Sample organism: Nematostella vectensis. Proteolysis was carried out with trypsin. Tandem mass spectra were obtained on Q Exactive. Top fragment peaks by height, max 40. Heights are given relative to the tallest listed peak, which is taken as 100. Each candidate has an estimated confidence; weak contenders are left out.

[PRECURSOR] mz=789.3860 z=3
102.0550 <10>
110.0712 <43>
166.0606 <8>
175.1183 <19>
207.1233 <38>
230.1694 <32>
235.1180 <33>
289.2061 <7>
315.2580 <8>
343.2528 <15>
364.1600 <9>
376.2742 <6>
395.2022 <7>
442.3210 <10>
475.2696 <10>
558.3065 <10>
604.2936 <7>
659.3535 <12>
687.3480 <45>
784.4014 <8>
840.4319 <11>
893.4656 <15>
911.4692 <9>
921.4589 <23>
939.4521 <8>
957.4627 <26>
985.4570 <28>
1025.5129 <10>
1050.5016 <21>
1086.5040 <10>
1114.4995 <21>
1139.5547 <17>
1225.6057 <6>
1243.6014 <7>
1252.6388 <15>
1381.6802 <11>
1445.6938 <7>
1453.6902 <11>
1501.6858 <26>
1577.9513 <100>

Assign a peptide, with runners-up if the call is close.
[+229.1629]-SGTM[+15.9949]EPHELNNALNAFGYR [0.99]

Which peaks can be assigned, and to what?
687.3480 b5-CH4SO+, 110.0712 immonium H, 230.1694 intact tag, 985.4570 b7+, 957.4627 a7+, 921.4589 b7-CH4SO+, 1050.5016 b8-CH4SO+, 1114.4995 b8+, 175.1183 y1+, 1139.5547 y10+, 1252.6388 y11+, 1381.6802 y12+, 840.4319 y7+, 475.2696 b3+, 558.3065 b4-CH4SO+, 102.0550 immonium E, 1086.5040 a8+, 1025.5129 y9+, 911.4692 y8+, 364.1600 EPH internal, 784.4014 b6-CH4SO+, 604.2936 b4-H2O+, 289.2061 a1+, 395.2022 y3+

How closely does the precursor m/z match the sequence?
Compared with the calculated m/z (789.3847), the error amounts to +1.6 ppm.

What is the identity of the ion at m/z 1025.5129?
The peak at m/z 1025.5129 is y9+: the last 9 residues (NALNAFGYR), charge 1+.

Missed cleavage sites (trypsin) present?
There are none.

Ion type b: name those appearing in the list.
b3, b7 and b8.